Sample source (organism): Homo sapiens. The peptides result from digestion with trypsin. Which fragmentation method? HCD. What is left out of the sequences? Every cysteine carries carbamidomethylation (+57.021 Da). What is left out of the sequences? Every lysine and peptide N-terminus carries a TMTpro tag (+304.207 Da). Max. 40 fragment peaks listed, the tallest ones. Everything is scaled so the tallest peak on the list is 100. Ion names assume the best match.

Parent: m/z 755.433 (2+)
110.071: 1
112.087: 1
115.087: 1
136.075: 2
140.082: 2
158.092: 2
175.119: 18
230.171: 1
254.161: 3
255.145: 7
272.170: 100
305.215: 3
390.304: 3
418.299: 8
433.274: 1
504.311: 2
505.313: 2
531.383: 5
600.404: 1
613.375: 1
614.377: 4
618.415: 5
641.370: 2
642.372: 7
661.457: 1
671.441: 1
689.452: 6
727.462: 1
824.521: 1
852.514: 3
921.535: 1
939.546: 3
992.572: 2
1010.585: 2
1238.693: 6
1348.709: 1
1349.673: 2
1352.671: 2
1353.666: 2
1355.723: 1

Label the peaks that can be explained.
175.119 y1 | 272.170 y2 | 418.299 b1 | 531.383 b2 | 618.415 b3 | 689.452 b4 | 852.514 b5 | 939.546 b6 | 1010.585 b7 | 1238.693 b9 | 158.092 y1-17 | 254.161 y2-18 | 255.145 y2-17 | 600.404 b3-18 | 671.441 b4-18 | 921.535 b6-18 | 992.572 b7-18 | 390.304 a1 | 661.457 a4 | 824.521 a5 | 112.087 immonium R-17 | 136.075 immonium Y | 305.215 tag ion

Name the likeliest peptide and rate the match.
- LLSAYSAIDPR	0.99

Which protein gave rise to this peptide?
Terminal uridylyltransferase 7 (TUT7, Q5VYS8), residues 1133 to 1143.

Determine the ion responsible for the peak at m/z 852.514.
The signal at m/z 852.514 is annotated b5: the first 5 residues (LLSAY), charge 1+.

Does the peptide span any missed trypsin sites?
Missed cleavages: none.

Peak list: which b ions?
b1, b2, b3, b4, b5, b6, b7 and b9.